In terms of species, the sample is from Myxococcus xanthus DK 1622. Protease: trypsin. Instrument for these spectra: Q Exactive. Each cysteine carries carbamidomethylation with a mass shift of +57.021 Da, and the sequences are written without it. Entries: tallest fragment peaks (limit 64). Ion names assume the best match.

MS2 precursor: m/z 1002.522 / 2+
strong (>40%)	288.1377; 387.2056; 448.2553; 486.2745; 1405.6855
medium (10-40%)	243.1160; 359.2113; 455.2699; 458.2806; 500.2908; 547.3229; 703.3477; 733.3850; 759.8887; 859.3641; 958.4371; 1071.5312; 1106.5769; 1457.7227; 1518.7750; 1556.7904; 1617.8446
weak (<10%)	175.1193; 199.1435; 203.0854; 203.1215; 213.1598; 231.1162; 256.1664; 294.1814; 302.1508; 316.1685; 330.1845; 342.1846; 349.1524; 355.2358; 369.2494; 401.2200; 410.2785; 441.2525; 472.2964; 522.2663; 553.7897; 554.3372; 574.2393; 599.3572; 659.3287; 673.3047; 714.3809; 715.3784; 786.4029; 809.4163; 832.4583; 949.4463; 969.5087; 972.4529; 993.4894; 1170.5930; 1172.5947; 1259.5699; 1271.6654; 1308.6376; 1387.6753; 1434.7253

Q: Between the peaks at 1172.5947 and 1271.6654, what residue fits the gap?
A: Observed difference: 99.0707. Matching residue: valine (V). Residue mass: 99.0684.

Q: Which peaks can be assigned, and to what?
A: y2 +FK (294.1814), y4 +PG (448.2553), y5 +V (547.3229), y7 +AD (733.3850), y8 +V (832.4583), y9 +H (969.5087), y10 +H (1106.5769), y10²⁺ (553.7897), y12 +SD (1308.6376), y13 +P (1405.6855), y13²⁺ (703.3477), y14 +L (1518.7750), y14²⁺ (759.8887), y15 +V (1617.8446), y15²⁺ (809.4163), b3 +GVM (288.1377), b4 +V (387.2056), b5 +V (486.2745), b6 +L (599.3572), b11 (1172.5947), b12 +V (1271.6654), b14 +AD (1457.7227), b15 +V (1556.7904), y7-H2O (715.3784), y13-H2O (1387.6753), a4 (359.2113), a5 (458.2806), VV internal (199.1435), VM-CO internal (203.1215), VL internal (213.1598), VM internal (231.1162), PGF internal (302.1508), VMV internal (330.1845), VPGF internal (401.2200), PSDHH internal (574.2393), PSDHHV internal (673.3047)

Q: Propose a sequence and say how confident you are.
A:
- GVMVVLPSDHHVADVPGFK [0.99]

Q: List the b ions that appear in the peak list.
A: b3, b4, b5, b6, b11, b12, b14 and b15.

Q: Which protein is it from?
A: mannose-1-phosphate guanylyltransferase (MXAN_6501, Q1CY99), residues 105 to 123.